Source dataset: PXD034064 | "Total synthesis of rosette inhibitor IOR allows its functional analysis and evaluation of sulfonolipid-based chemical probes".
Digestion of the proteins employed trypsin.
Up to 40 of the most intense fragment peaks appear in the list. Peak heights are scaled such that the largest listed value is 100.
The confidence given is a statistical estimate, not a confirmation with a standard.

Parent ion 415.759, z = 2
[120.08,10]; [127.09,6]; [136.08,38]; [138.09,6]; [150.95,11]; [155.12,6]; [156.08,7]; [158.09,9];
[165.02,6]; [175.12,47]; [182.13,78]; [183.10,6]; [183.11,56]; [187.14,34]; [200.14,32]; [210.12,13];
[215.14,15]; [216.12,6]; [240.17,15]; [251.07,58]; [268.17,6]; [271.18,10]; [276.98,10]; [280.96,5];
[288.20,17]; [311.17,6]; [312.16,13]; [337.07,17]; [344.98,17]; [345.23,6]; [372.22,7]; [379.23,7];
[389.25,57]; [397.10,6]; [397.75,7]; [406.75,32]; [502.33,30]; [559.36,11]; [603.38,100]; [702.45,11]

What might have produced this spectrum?
QVTLTLR 99%

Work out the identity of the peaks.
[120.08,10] unassigned; [127.09,6] unassigned; [136.08,38] unassigned; [138.09,6] unassigned; [150.95,11] unassigned; [155.12,6] unassigned; [156.08,7] unassigned; [158.09,9] y1-NH3;
[165.02,6] unassigned; [175.12,47] y1; [182.13,78] unassigned; [183.10,6] unassigned; [183.11,56] unassigned; [187.14,34] internal TL-CO; [200.14,32] a2; [210.12,13] b2-H2O;
[215.14,15] internal TL; [216.12,6] unassigned; [240.17,15] unassigned; [251.07,58] unassigned; [268.17,6] unassigned; [271.18,10] y2-NH3; [276.98,10] unassigned; [280.96,5] unassigned;
[288.20,17] y2; [311.17,6] b3-H2O; [312.16,13] b3-NH3; [337.07,17] unassigned; [344.98,17] unassigned; [345.23,6] unassigned; [372.22,7] y3-NH3; [379.23,7] unassigned;
[389.25,57] y3; [397.10,6] unassigned; [397.75,7] unassigned; [406.75,32] p-H2O²⁺; [502.33,30] y4; [559.36,11] unassigned; [603.38,100] y5; [702.45,11] y6

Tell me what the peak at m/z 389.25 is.
m/z 389.25, ion y3, the last 3 residues (TLR), charge 1+.